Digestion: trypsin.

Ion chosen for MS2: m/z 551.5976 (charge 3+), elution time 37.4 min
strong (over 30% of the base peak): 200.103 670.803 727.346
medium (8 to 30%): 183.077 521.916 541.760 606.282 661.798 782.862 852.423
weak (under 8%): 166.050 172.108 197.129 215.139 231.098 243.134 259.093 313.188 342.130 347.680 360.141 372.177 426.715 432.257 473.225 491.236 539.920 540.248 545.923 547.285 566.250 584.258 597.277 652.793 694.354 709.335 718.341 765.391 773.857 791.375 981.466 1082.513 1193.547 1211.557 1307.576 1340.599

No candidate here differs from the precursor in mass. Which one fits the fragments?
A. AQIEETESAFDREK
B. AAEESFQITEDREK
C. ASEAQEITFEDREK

Option A: AQIEETESAFDREK.

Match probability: 0.99
Fragment annotation: a2 at 172.108 | b2-NH3 at 183.077 | b2 at 200.103 | int IE-CO at 215.139 | int ET at 231.098 | int IE at 243.134 | int EE at 259.093 | b3 at 313.188 | int EET-H2O at 342.130 | y5²⁺ at 347.680 | int EET at 360.141 | int IEE at 372.177 | y7²⁺ at 426.715 | y3 at 432.257 | int IEET at 473.225 | y8²⁺ at 491.236 | y9²⁺ at 541.760 | precursor-NH3³⁺ at 545.923 | y4 at 547.285 | y10-H2O²⁺ at 597.277 | y10²⁺ at 606.282 | y11-H2O²⁺ at 661.798 | y11²⁺ at 670.803 | y5 at 694.354 | y12-H2O²⁺ at 718.341 | y12²⁺ at 727.346 | y6 at 765.391 | y13-NH3²⁺ at 782.862 | y13²⁺ at 791.375 | y7 at 852.423 | y8 at 981.466 | y9 at 1082.513 | y10-H2O at 1193.547 | y10 at 1211.557 | y11 at 1340.599